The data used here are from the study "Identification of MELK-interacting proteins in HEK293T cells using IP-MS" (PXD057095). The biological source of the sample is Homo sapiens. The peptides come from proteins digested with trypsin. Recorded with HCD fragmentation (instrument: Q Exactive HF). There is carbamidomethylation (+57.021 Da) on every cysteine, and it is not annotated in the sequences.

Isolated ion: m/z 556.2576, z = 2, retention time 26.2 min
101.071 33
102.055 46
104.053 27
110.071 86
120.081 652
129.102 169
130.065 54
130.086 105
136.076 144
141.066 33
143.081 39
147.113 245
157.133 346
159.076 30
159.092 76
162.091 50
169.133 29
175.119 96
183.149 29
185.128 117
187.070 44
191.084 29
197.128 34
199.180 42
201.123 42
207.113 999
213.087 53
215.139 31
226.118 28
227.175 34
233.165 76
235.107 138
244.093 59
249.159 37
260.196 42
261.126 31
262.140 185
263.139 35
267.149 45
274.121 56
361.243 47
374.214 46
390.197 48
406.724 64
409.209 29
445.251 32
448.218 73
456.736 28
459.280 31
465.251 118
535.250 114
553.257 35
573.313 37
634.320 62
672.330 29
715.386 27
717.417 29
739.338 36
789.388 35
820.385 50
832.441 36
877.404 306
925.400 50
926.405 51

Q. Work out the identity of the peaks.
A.
- a2, 207.113
- F immonium, 120.081
- y8, 877.404
- y1, 147.113
- y2, 262.140
- y1-H2O, 129.102
- b2, 235.107
- y4, 535.250
- y1-NH3, 130.086
- W immonium, 159.092
- y3, 448.218
- y5, 634.320
- internal-GGE, 244.093
- b3-H2O, 274.121
- y7, 820.385
- E immonium, 102.055
- internal-GE, 187.070
- internal-GE-CO, 159.076

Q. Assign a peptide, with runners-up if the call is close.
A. SFGGEVSWDK
P(correct): 0.99

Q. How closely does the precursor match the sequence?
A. We calculate m/z 556.2564, so the error is +2.2 ppm.

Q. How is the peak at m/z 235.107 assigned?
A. The ion b2 gives the peak at m/z 235.107; it corresponds to the first 2 residues (SF), charge 1+.

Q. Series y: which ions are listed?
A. y1, y2, y3, y4, y5, y7 and y8.